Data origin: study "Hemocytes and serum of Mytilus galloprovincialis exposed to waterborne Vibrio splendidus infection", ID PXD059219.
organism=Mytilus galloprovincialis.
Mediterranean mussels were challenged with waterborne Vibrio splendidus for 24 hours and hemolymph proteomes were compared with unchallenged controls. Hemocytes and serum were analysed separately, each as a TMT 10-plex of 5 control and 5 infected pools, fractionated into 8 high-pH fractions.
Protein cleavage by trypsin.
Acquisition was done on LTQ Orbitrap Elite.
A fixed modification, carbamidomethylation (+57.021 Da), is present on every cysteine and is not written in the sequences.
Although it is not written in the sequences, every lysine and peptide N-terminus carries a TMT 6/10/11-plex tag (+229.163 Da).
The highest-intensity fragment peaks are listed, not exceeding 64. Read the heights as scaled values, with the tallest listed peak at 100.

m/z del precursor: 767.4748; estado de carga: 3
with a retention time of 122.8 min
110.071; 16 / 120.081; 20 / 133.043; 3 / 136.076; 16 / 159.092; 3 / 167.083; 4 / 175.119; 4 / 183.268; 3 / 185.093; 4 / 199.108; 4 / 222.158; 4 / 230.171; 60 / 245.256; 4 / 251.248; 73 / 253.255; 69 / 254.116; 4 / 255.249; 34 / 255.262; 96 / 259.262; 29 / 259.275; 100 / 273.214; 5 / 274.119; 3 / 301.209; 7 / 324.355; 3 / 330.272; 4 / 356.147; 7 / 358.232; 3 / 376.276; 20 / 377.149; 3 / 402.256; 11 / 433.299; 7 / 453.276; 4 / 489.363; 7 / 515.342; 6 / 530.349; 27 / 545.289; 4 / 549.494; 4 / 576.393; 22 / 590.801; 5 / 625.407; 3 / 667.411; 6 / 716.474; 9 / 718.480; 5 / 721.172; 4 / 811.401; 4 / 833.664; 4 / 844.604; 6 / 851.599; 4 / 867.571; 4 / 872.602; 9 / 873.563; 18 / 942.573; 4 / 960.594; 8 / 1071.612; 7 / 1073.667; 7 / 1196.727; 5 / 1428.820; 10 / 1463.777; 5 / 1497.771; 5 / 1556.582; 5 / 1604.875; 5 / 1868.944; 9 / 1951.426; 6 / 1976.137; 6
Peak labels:
230.17 cleaved tag
576.39 y3
376.28 y1
873.56 y6
402.26 b2
1428.82 y11
872.60 b4
960.59 y7
489.36 y2
301.21 b1
1073.67 y8
515.34 b3
667.41 y14^3
844.60 a4
273.21 a1
942.57 y7-H2O
Peptide candidates:
1. ATLKPEEISPSISLK [99%]
PTMs: only the fixed ones
Formula: C96[13C]12H185N20[15N]3O30
Theoretical neutral mass: 2299.3971 Da
Matched intensity: 24%
Bond coverage: 10 of 14
From protein: Tripeptidyl-peptidase 2 (MGAL_10B047648, A0A8B6H8W7)
Species: Mytilus galloprovincialis
Order not shown by the fragments: P5-E7, P10-I12